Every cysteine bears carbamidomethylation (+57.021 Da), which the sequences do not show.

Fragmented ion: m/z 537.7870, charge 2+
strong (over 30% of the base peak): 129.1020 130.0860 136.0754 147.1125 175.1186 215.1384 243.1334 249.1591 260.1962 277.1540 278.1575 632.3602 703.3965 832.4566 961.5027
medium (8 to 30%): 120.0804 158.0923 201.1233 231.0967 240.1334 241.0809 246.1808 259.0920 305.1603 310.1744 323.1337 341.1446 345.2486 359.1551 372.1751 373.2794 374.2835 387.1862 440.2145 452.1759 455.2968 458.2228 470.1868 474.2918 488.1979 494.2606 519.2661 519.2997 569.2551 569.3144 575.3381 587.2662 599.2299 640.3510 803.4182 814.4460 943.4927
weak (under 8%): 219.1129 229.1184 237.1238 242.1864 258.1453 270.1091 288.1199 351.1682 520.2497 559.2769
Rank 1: IQ(+0.98)EAGTEVVK
Reliability: 99%
Next best: none in contention
Chemical formula: C46H79N11O18; Calculated mass: 1073.5605 Da; Explained intensity: 37%; Cleavages seen: 8 of 9; Protein: Malate dehydrogenase, mitochondrial (MDH2, P40926); Taxon: Homo sapiens; Measured neutral mass: 1073.559 Da
Explained peaks: 215.1384 [a2], 147.1125 [y1], 243.1334 [b2], 129.1020 [y1-H2O], 703.3965 [y7], 130.0860 [y1-NH3], 632.3602 [y6], 246.1808 [y2], 345.2486 [y3], 474.2918 [y4], 359.1551 [EAGT internal], 387.1862 [GTEV internal], 372.1751 [b3], 575.3381 [y5], 288.1199 [GTE internal], 270.1091 [GTE-H2O internal]

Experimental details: Sample origin: Homo sapiens. Sample details: clinical group: histologically normal; time: fetal; material: gut; extract: basic reversed-phase peptide fractionation; method: basic reversed-phase fractionation, LTQ Orbitrap Elite; fraction: 09. Protein digestion was performed with trypsin. The spectra were recorded with HCD fragmentation.